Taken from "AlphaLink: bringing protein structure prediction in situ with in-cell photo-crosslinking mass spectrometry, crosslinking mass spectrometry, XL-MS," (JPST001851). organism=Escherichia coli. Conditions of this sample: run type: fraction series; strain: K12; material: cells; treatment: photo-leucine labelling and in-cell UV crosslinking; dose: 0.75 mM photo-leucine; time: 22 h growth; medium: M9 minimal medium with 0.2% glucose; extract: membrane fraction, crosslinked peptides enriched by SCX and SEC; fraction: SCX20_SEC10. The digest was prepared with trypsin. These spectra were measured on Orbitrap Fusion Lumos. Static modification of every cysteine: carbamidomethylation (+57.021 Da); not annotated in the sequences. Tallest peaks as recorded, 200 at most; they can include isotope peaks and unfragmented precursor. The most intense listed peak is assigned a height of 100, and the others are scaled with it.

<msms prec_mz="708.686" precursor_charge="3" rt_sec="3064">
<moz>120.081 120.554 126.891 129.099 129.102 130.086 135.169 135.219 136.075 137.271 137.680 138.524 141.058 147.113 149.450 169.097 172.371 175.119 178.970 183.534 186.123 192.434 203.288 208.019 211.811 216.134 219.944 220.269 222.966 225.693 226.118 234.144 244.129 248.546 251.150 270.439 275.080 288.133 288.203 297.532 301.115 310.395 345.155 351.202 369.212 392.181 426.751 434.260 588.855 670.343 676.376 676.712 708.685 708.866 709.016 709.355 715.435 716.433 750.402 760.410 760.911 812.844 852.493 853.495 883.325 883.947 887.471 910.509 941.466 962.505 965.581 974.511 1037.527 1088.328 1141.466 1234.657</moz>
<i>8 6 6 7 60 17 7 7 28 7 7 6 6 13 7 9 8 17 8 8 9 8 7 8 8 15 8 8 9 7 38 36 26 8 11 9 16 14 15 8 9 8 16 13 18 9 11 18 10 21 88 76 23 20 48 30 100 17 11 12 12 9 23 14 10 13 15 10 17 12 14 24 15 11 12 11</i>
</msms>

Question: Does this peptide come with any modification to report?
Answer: None.

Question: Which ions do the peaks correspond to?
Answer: 147.113 y1; 234.144 y2; 434.260 y4; 715.435 y7; 852.493 y8; 426.751 y8++; 965.581 y9; 760.410 y13++; 883.947 y15++; 670.343 y17+++; 244.129 b2; 883.325 b7; 129.102 y1-H2O; 130.086 y1-NH3; 226.118 b2-H2O; 1141.466 b9-H2O; 216.134 a2; 708.685 precursor+++; 369.212 PAIS internal; 392.181 DYL internal; 136.075 Imm-Y; 709.016 precursor+++ M+1; 709.355 precursor+++ M+2; 716.433 y7 M+1; 760.911 y13++ M+1; 853.495 y8 M+1

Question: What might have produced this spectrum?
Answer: DKNCSYDYLLHPAISISK
Certainty: 99%